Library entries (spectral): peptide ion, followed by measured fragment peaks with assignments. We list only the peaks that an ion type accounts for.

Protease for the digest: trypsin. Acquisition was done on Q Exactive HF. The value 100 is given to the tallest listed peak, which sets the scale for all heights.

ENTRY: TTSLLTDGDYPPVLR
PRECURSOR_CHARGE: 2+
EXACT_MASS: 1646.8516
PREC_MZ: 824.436
# mz;int [%];Annotation
175.118;27.2;y1
185.163;10.8;int(VL-CO)
201.122;26.8;int(SL)
213.158;7.5;int(VL)
215.138;5.3;int(LT)
272.122;39.9;b3-H2O
290.134;5.0;b3
385.205;34.4;b4-H2O
403.217;2.5;b4
498.289;5.0;b5-H2O
581.372;37.8;y5
744.435;38.7;y6
916.484;14.9;y8
1031.511;46.9;y9
1114.548;4.7;y10-H2O
1132.557;100.0;y10
1245.632;36.0;y11
END
Conf.: 99%

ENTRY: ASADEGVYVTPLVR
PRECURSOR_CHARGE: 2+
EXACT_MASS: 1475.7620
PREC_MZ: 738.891
# mz;int [%];Annotation
159.075;4.6;b2
173.127;6.0;int(VT-CO)
175.118;31.4;y1
185.164;6.2;int(LV-CO)
187.070;7.3;int(AD)
201.122;6.0;int(VT)
212.102;10.4;b3-H2O
213.158;5.6;int(LV)
302.096;5.7;int(DEG)
316.113;7.4;int(ADE)
484.320;21.9;y4
585.368;29.7;y5
684.437;37.8;y6
847.498;100.0;y7
946.563;12.2;y8
1003.587;50.6;y9
1247.658;10.6;y11
END
Conf.: 99%

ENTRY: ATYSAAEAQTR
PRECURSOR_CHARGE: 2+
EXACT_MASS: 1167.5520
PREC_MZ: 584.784
# mz;int [%];Annotation
145.097;11.6;a2
173.092;17.0;b2
175.119;16.4;y1
223.107;7.0;int(YS-CO)
233.092;5.7;int(YS-H2O)
251.101;6.4;int(YS)
318.144;11.7;b3-H2O
405.175;6.7;b4-H2O
475.261;32.7;y4
604.303;45.1;y5
675.340;89.1;y6
746.378;63.7;y7
833.410;100.0;y8
996.472;35.9;y9
END
Conf.: 99%